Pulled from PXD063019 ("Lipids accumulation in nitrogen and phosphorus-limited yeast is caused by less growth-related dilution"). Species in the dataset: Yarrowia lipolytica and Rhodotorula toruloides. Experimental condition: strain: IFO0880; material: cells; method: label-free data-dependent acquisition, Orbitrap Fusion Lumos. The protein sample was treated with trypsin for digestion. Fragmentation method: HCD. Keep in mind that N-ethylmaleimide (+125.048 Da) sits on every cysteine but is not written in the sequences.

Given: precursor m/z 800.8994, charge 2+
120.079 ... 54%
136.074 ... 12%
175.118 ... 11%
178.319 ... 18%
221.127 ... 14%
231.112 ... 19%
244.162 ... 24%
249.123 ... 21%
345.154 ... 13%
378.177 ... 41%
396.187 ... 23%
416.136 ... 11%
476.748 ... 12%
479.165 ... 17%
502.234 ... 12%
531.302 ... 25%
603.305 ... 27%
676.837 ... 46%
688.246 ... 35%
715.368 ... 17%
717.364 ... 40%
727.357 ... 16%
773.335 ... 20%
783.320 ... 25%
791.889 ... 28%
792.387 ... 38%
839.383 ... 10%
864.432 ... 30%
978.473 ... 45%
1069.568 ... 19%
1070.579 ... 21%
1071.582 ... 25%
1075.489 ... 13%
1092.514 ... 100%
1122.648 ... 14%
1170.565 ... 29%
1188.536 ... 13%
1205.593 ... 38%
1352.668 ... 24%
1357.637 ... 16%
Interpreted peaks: {"y2 +PK": 244.162, "y4 +MR": 531.302, "y6 +GE": 717.364, "y7 +F": 864.432, "y8 +N": 978.473, "y9 +N": 1092.514, "y10 +L": 1205.593, "y10++": 603.305, "y11 +F": 1352.668, "y11++": 676.837, "y12++ +T": 727.357, "b2 +FT": 249.123, "b3 +F": 396.187, "b11": 1357.637, "y9-NH3": 1075.489, "b2-H2O": 231.112, "b3-H2O": 378.177, "a2": 221.127, "parent-H2O++": 791.889, "parent-NH3++": 792.387, "F immonium": 120.079}
ID: FTFLNNFGEMRPK
Match confidence: secure
Modifications: none; Chemical formula: C74H109N19O19S; Share of listed intensity explained: 67%; Bond coverage: 9 of 12; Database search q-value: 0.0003; Order not fixed by the main ion series: G8-E9, M10-R11, P12-K13